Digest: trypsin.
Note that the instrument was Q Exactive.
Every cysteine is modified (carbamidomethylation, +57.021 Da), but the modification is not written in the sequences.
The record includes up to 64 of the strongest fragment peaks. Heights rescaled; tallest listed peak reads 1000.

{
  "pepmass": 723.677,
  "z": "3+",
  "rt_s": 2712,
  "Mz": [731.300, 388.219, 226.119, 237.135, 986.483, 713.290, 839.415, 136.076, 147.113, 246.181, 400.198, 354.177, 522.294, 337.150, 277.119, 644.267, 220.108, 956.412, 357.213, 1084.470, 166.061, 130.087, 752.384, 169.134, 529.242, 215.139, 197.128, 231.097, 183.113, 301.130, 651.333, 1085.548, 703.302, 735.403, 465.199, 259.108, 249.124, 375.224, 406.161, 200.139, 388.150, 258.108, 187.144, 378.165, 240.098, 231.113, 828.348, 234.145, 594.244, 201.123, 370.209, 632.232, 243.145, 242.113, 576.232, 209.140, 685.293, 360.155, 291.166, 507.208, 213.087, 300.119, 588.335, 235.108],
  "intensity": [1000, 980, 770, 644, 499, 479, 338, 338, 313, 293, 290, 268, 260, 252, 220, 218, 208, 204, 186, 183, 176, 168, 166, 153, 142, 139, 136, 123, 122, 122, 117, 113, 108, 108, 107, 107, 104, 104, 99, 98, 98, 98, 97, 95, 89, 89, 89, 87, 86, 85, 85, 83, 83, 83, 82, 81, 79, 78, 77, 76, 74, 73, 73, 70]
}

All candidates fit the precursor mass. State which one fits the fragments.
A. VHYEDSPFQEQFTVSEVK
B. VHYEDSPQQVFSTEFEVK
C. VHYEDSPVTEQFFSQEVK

Candidate B. Tally of matched b and y ions: 9 for A, 17 for B and 9 for C.

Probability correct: 0.99
Peak labels:
130.087  y1-NH3
136.076  Imm-Y
147.113  y1
209.140  a2
213.087  internal TE-H2O
226.119  internal PQ
231.097  internal TE
235.108  internal FS
237.135  b2
246.181  y2
249.124  internal EF-CO
259.108  internal EF-H2O
277.119  internal EF
300.119  internal DSP
301.130  internal HY
354.177  internal PQQ
357.213  y3-H2O
360.155  internal TEF-H2O
375.224  y3
378.165  internal TEF
388.150  internal EFE-H2O
400.198  b3
406.161  internal EFE
465.199  internal FSTE
507.208  internal TEFE
522.294  y4
529.242  b4
644.267  b5
651.333  y5
703.302  a6
713.290  b6-H2O
731.300  b6
752.384  y6
828.348  b7
839.415  y7
956.412  b8
986.483  y8
1084.470  b9
1085.548  y9
Probably mixed in: ITYGETGGNSPVQEFTVPGSK, 3+, precursor 723.36. Ions: b2 215.139, y2 234.145, y3 291.166, y4 388.219, y6 588.335, y7 735.403